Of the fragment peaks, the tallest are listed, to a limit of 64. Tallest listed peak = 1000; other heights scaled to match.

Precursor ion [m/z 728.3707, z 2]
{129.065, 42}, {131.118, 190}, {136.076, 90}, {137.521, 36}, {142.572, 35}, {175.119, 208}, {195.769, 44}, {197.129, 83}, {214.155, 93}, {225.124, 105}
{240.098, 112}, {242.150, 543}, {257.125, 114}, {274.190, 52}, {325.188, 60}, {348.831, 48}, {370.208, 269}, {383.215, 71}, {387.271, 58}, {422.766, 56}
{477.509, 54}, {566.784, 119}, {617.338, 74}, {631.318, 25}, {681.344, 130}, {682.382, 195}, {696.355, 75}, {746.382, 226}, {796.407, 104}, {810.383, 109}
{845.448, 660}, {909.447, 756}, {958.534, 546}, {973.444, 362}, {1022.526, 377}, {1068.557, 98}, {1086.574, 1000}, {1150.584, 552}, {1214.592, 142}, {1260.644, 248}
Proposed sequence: IQQIYEM(+15.99)M(+15.99)IVR 0.99
PTMs: oxidation on M7 and oxidation on M8
Monoisotopic mass: 1454.7262 Da
Precursor mass error: +0.5 ppm
Matched intensity: 39%
Backbone bonds with an ion: 8 of 10
Source protein: AAA+ ATPase domain-containing protein (g.36594, A0A1B6F584)
Residues: 536-546
Order not shown by the fragments: I1-Q2
Fragment ions:
- 136.08: immonium Y
- 175.12: y1
- 214.16: a2
- 225.12: b2-NH3
- 242.15: b2
- 274.19: y2
- 370.21: b3
- 387.27: y3
- 681.34: y5
- 746.38: y6-CH4SO
- 810.38: y6
- 909.45: y7-CH4SO
- 973.44: y7
- 1214.59: y9

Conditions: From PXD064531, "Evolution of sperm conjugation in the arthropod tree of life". Conditions of this sample: organism: Lepyronia quadrangularis; material: spermatostyles (pooled from several males); extract: SDS-PAGE gel slice, in-gel tryptic digest; fraction: gel slice 1. Protein digestion was performed with trypsin. Tandem mass spectra were obtained on Orbitrap Fusion Lumos.